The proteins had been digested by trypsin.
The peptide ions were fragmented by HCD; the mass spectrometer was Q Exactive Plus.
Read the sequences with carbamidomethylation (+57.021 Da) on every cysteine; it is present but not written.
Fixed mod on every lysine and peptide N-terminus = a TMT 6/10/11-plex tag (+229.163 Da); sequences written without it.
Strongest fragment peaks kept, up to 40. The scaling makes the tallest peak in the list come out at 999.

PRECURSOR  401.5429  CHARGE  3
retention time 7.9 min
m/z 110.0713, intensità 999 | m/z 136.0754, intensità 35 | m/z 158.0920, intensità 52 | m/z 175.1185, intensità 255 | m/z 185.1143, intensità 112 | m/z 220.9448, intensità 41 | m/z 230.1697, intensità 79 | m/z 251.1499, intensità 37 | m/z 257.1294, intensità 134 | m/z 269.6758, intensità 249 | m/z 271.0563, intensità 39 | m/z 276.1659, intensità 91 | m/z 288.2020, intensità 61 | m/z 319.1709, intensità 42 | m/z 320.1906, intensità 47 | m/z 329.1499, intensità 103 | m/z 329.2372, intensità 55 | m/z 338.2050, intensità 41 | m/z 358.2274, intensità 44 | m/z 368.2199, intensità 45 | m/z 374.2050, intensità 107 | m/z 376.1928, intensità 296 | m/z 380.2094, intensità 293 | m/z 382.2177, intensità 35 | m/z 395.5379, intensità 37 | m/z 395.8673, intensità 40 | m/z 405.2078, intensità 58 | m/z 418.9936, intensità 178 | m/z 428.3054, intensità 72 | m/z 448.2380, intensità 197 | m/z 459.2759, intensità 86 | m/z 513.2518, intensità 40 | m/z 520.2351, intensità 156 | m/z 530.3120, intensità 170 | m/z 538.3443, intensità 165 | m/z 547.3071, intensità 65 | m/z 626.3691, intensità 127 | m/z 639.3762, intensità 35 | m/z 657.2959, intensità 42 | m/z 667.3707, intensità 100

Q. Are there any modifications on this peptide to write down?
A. Yes, report oxidation on M3.

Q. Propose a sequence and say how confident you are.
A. VVM[Oxidation]DHGSGR 0.99

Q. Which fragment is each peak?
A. imm H (110.0713), y4 (376.1928), prec-64^3 (380.2094), y1 (175.1185), y5^2 (257.1294), b4-64 (626.3691), intact tag (230.1697), b2 (428.3054), b5-18^2 (405.2078), b1 (329.2372), y1-17 (158.0920), y3 (319.1709), prec-17^3 (395.8673), y5 (513.2518), prec-18^3 (395.5379)